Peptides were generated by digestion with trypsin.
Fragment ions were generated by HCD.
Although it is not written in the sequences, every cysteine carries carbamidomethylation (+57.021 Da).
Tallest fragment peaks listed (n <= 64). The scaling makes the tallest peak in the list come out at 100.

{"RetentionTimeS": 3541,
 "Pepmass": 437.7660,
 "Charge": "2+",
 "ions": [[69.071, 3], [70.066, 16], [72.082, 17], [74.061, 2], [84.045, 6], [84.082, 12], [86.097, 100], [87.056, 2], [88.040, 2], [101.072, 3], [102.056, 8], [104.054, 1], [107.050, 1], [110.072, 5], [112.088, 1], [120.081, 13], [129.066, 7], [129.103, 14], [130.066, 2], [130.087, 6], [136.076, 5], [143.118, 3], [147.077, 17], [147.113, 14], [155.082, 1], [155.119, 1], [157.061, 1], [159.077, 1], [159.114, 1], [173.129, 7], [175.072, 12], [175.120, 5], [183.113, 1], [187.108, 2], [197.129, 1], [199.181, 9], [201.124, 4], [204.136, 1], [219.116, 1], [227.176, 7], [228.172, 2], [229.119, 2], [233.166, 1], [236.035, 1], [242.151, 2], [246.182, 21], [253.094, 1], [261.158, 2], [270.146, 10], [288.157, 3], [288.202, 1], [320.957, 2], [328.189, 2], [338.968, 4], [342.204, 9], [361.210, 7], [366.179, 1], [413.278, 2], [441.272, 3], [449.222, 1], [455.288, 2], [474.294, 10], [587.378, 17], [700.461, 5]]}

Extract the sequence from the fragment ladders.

The precursor's neutral mass is 873.517 Da, given m/z 437.7660 and charge 2+.

From the C-terminus, the y series, with water plus one proton (19.018) as its origin:
y1 147.113: +128.095 = K
y2 246.182: +99.069 = V
y3 361.210: +115.028 = D
y4 474.294: +113.084 = L/I
y5 587.378: +113.084 = L/I
y6 700.461: +113.083 = L/I
Step from the final y ion to the whole peptide (MH+): 174.06 = a gap consistent with S + S

b series (read from the N-terminus; start 1.007, a proton):
b2 175.072: +174.065 = a gap consistent with S + S
b3 288.157: +113.085 = L/I

These steps get as far as (174.065 Da)LLLDVK, leaving the gaps open. Leu and Ile weigh the same, so both are written L.

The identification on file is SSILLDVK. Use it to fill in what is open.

SS weighs 174.064, for the gap of 174.065.
Its calculated mass is 873.517 Da, and the precursor gives 873.517.

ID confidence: 99%
Ion assignments: {"72.08": "imm V", "84.08": "imm K-NH3", "86.10": "imm L/I", "88.04": "imm D", "129.10": "y1-H2O", "130.09": "y1-NH3", "147.08": "a2", "147.11": "y1", "157.06": "b2-H2O", "173.13": "internal SI-CO", "175.07": "b2", "183.11": "internal SI-H2O", "199.18": "internal IL-CO", "201.12": "internal SI", "227.18": "internal IL", "228.17": "y2-H2O", "229.12": "internal LD", "246.18": "y2", "270.15": "b3-H2O", "288.16": "b3", "328.19": "internal LDV", "342.20": "internal LLD", "361.21": "y3", "441.27": "internal LLDV", "455.29": "internal ILLD", "474.29": "y4", "587.38": "y5", "700.46": "y6"}